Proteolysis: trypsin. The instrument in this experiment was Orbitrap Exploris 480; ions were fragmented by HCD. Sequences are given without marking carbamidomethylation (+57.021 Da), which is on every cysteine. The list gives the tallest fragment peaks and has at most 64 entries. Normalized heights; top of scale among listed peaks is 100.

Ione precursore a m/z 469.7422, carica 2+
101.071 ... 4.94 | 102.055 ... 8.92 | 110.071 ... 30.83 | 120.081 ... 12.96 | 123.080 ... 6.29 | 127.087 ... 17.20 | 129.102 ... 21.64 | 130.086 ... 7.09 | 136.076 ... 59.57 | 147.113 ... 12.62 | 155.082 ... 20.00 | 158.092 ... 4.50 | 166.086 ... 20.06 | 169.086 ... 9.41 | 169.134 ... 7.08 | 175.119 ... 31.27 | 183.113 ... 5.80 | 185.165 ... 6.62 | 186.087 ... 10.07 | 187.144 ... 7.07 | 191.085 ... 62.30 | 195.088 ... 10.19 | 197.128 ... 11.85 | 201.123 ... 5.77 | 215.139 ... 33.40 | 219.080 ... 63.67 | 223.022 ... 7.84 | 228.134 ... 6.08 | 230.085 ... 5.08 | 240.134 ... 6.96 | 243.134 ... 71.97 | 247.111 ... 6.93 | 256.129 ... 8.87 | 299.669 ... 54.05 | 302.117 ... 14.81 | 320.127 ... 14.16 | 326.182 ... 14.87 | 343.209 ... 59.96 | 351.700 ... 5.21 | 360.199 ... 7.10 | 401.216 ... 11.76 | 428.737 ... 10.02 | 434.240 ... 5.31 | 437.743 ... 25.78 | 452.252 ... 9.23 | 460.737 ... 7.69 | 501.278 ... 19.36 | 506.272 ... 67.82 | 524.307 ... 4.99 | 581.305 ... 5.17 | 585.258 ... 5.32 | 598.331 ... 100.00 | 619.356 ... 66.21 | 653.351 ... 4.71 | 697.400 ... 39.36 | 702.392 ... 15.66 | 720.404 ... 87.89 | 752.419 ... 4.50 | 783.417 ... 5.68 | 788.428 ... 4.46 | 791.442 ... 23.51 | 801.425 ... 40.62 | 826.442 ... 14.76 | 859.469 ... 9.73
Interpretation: M[Oxidation]ATLYPAR - 99%
Modifications: oxidation on M1; Monoisotopic mass: 937.4691 Da; Precursor mass error: +0.8 ppm; Matched intensity: 52%; Cleavages seen: 6 of 7; Residues whose order the peaks leave open: P6-A7
Annotation:
101.071 ... 4.94 ? | 102.055 ... 8.92 ? | 110.071 ... 30.83 ? | 120.081 ... 12.96 ? | 123.080 ... 6.29 ? | 127.087 ... 17.20 ? | 129.102 ... 21.64 ? | 130.086 ... 7.09 ? | 136.076 ... 59.57 immonium Y | 147.113 ... 12.62 ? | 155.082 ... 20.00 b2-CH4SO | 158.092 ... 4.50 y1-NH3 | 166.086 ... 20.06 ? | 169.086 ... 9.41 ? | 169.134 ... 7.08 ? | 175.119 ... 31.27 y1 | 183.113 ... 5.80 ? | 185.165 ... 6.62 ? | 186.087 ... 10.07 ? | 187.144 ... 7.07 TL-CO internal | 191.085 ... 62.30 a2 | 195.088 ... 10.19 ? | 197.128 ... 11.85 TL-H2O internal | 201.123 ... 5.77 ? | 215.139 ... 33.40 TL internal | 219.080 ... 63.67 b2 | 223.022 ... 7.84 ? | 228.134 ... 6.08 ? | 230.085 ... 5.08 ? | 240.134 ... 6.96 ? | 243.134 ... 71.97 ? | 247.111 ... 6.93 ? | 256.129 ... 8.87 b3-CH4SO | 299.669 ... 54.05 ? | 302.117 ... 14.81 b3-H2O | 320.127 ... 14.16 b3 | 326.182 ... 14.87 y3-NH3 | 343.209 ... 59.96 y3 | 351.700 ... 5.21 y6-H2O²⁺ | 360.199 ... 7.10 ? | 401.216 ... 11.76 ? | 428.737 ... 10.02 ? | 434.240 ... 5.31 ? | 437.743 ... 25.78 prec-CH4SO²⁺ | 452.252 ... 9.23 ? | 460.737 ... 7.69 prec-H2O²⁺ | 501.278 ... 19.36 ? | 506.272 ... 67.82 y4 | 524.307 ... 4.99 ? | 581.305 ... 5.17 ? | 585.258 ... 5.32 ? | 598.331 ... 100.00 ? | 619.356 ... 66.21 y5 | 653.351 ... 4.71 ? | 697.400 ... 39.36 ? | 702.392 ... 15.66 y6-H2O | 720.404 ... 87.89 y6 | 752.419 ... 4.50 ? | 783.417 ... 5.68 ? | 788.428 ... 4.46 ? | 791.442 ... 23.51 y7 | 801.425 ... 40.62 ? | 826.442 ... 14.76 ? | 859.469 ... 9.73 ?